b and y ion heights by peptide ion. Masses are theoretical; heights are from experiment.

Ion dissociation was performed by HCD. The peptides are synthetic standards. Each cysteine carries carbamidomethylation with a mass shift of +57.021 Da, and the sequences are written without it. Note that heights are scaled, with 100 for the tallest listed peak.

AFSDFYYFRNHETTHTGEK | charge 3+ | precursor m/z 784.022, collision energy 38
434.225 Th, 100 = y4+
219.113 Th, 78 = b2+
333.177 Th, 61 = y3+
147.113 Th, 57 = y1+
571.283 Th, 40 = y5+
773.379 Th, 29 = y7+
810.382 Th, 27 = y13++
1066.477 Th, 23 = y17++
902.421 Th, 17 = y8+
1039.480 Th, 16 = y9+
728.850 Th, 14 = y12++
965.448 Th, 14 = y15++
672.331 Th, 12 = y6+

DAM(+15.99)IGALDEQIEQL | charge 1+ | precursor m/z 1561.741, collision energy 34
334.107 Th, 100 = b3+
575.249 Th, 94 = b6+
504.212 Th, 48 = b5+
688.333 Th, 32 = b7+
447.191 Th, 17 = b4+
932.403 Th, 15 = b9+
803.360 Th, 12 = b8+
1060.462 Th, 9 = b10+
260.160 Th, 8 = y2+
187.071 Th, 5 = b2+

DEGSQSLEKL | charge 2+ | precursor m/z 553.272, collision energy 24
861.468 Th, 100 = y8+
245.077 Th, 64 = b2+
260.197 Th, 29 = y2+
589.356 Th, 20 = y5+
846.348 Th, 19 = b8+
302.098 Th, 13 = b3+
804.446 Th, 13 = y7+
389.239 Th, 12 = y3+
487.725 Th, 12 = b9++
717.414 Th, 10 = y6+
389.130 Th, 8 = b4+
132.102 Th, 7 = y1+
974.443 Th, 7 = b9+
502.324 Th, 6 = y4+
517.189 Th, 5 = b5+
431.237 Th, 4 = y8++
717.305 Th, 4 = b7+
604.221 Th, 3 = b6+
495.759 Th, 3 = y9++
359.211 Th, 1 = y6++

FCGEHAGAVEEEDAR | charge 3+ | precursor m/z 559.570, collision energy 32
246.156 Th, 100 = y2+
748.311 Th, 66 = y6+
619.268 Th, 50 = y5+
830.325 Th, 36 = b8+
975.438 Th, 36 = y9+
765.318 Th, 34 = y14++
490.226 Th, 28 = y4+
685.303 Th, 23 = y13++
592.271 Th, 21 = y11++
1046.475 Th, 20 = y10+
361.183 Th, 20 = y3+
847.379 Th, 18 = y7+
415.666 Th, 16 = b8++
175.119 Th, 15 = y1+
308.106 Th, 14 = b2+
380.148 Th, 13 = b7++
929.393 Th, 13 = b9+
316.118 Th, 13 = b5++
759.288 Th, 9 = b7+
918.416 Th, 9 = y8+
631.229 Th, 8 = b5+
702.266 Th, 5 = b6+
1058.436 Th, 5 = b10+
351.637 Th, 3 = b6++
494.170 Th, 2 = b4+
1183.534 Th, 2 = y11+
424.193 Th, 2 = y7++
529.722 Th, 2 = b10++
465.200 Th, 2 = b9++
656.792 Th, 1 = y12++
1187.479 Th, 1 = b11+
365.128 Th, 1 = b3+

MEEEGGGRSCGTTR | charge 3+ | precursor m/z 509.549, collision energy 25
633.778 Th, 100 = y12++
698.299 Th, 44 = y13++
504.736 Th, 32 = y10++
569.257 Th, 31 = y11++
261.090 Th, 26 = b2+
390.133 Th, 7 = b3+
476.225 Th, 4 = y9++
447.714 Th, 2 = y8++
681.298 Th, 1 = y6+
519.176 Th, 1 = b4+

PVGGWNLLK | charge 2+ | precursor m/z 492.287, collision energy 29
787.446 Th, 100 = y7+
197.128 Th, 37 = b2+
886.515 Th, 30 = y8+
147.113 Th, 14 = y1+
724.378 Th, 7 = b7+
260.197 Th, 7 = y2+
730.425 Th, 6 = y6+
611.294 Th, 5 = b6+
254.150 Th, 5 = b3+
837.462 Th, 4 = b8+
373.281 Th, 3 = y3+
244.166 Th, 3 = y4++
443.761 Th, 2 = y8++
487.324 Th, 2 = y4+
311.171 Th, 2 = b4+
673.403 Th, 1 = y5+